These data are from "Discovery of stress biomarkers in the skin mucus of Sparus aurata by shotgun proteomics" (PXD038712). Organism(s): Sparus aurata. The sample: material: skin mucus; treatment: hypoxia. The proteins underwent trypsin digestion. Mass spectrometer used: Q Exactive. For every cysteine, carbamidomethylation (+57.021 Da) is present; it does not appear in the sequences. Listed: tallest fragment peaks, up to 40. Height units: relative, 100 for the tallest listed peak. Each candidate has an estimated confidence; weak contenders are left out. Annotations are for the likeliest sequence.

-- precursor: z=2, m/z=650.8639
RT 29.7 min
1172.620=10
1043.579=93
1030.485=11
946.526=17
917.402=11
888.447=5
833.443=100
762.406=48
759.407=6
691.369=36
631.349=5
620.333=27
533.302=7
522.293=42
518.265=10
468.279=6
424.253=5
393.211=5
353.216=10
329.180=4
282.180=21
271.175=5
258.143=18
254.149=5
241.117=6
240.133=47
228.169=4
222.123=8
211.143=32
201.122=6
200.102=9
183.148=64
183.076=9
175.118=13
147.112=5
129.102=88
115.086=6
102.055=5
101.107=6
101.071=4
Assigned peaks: y1 +R at 175.118 | y5 at 533.302 | y6 +S at 620.333 | y7 +A at 691.369 | y8 +A at 762.406 | y9 +A at 833.443 | y10 +I at 946.526 | y11 +P at 1043.579 | y11^2 at 522.293 | y12 +E at 1172.620 | b2 +KE at 258.143 | b4 +PI at 468.279 | y2-NH3 at 271.175 | b2-H2O at 240.133 | b2-NH3 at 241.117 | a1 at 101.107 | internal PI-CO at 183.148 | internal PI at 211.143 | internal PIA at 282.180 | internal PIAA at 353.216 | internal PIAAA at 424.253 | E immonium at 102.055
Candidates: {"KEPIAAASSSALR": "99%"}
Theoretical neutral mass: 1299.7147 Da | Bond coverage: 9 of 12 | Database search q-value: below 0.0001 | Observed mass: 1299.713 Da